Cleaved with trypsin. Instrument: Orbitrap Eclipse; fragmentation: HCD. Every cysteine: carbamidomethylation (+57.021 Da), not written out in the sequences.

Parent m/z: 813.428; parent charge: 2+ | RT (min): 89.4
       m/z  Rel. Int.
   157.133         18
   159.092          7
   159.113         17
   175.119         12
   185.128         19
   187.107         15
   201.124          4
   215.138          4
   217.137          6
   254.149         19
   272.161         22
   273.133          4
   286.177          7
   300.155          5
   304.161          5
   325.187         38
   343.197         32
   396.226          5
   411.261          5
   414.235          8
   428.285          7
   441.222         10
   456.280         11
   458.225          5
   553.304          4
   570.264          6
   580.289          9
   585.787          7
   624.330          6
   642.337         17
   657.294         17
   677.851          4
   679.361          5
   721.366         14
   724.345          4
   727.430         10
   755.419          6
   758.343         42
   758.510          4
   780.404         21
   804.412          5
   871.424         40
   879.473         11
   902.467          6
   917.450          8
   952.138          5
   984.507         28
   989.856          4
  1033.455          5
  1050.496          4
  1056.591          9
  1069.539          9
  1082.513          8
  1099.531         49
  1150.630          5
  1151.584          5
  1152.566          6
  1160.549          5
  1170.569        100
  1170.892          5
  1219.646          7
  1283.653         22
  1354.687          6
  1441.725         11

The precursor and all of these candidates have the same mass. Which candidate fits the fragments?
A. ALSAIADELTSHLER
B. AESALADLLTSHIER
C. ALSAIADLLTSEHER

Option C.

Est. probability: 0.99
Labelled peaks: a2 (157.133), y1 (175.119), b2 (185.128), internal LS (201.124), internal LT (215.138), b3-H2O (254.149), b3 (272.161), internal IAD (300.155), y2 (304.161), b4-H2O (325.187), b4 (343.197), a5 (428.285), y3 (441.222), b5 (456.280), y4 (570.264), y10^2 (585.787), b7-H2O (624.330), b7 (642.337), y5 (657.294), y12^2 (677.851), y13^2 (721.366), a8 (727.430), b8 (755.419), y6 (758.343), precursor-H2O^2 (804.412), y7 (871.424), y8 (984.507), b11 (1056.591), y9-NH3 (1082.513), y9 (1099.531), y10-H2O (1152.566), y10 (1170.569), y11 (1283.653), y12 (1354.687), y13 (1441.725)